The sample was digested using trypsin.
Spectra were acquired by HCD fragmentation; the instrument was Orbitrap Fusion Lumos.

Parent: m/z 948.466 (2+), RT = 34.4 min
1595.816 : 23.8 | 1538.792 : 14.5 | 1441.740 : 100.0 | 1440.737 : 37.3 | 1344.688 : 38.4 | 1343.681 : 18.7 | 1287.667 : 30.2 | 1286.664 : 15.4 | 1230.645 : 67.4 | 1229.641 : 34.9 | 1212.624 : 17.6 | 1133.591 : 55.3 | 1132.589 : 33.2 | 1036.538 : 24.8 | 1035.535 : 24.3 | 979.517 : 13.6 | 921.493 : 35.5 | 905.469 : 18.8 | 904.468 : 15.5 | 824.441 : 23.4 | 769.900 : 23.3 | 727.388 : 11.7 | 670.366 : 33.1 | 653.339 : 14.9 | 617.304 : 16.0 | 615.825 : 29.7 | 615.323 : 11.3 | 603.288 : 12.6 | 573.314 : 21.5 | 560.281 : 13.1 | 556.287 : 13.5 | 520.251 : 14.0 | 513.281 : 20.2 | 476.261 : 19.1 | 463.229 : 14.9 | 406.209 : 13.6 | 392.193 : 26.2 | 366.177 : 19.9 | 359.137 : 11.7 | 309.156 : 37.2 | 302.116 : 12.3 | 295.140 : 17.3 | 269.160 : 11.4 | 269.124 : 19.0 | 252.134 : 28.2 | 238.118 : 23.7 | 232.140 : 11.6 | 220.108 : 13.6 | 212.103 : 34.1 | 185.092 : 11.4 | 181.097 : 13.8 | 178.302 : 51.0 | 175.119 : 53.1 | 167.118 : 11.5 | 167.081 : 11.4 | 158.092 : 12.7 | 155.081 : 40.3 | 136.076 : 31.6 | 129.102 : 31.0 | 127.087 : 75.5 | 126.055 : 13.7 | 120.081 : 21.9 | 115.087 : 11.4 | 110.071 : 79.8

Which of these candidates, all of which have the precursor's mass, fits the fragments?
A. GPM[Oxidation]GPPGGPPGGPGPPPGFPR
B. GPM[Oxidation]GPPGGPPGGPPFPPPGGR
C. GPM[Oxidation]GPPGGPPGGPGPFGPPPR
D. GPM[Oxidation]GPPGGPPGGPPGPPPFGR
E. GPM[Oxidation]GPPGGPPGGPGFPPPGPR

Best fit: D
The b and y ion matches total 16 for A, 15 for B, 14 for C, 18 for D and 13 for E.

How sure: 0.99
Peak identities: 127.087 is a2, 175.119 is y1, 155.081 is b2, 1440.737 is y16, 309.156 is int. GPPG, 921.493 is y9, 1229.641 is y13, 212.103 is int. PGG, 1132.589 is y12, 670.366 is y6, 252.134 is int. GPP, 392.193 is b5-CH4SO, 1036.538 is y11 M+1, 1035.535 is y11, 238.118 is b3-CH4SO, 824.441 is y8, 120.081 is imm. F, 573.314 is y5, 476.261 is y4, 1343.681 is y15, 1212.624 is y13-NH3, 295.140 is b4-CH4SO, 904.468 is y9-NH3, 1286.664 is y14, 653.339 is y6-NH3, 463.229 is int. PGGPPG, 406.209 is int. PPGGP, 556.287 is y5-NH3, 158.092 is y1-NH3, 603.288 is b8-CH4SO, 302.116 is b3, 359.137 is b4, 727.388 is y7, 232.140 is y2, 615.323 is y13 2+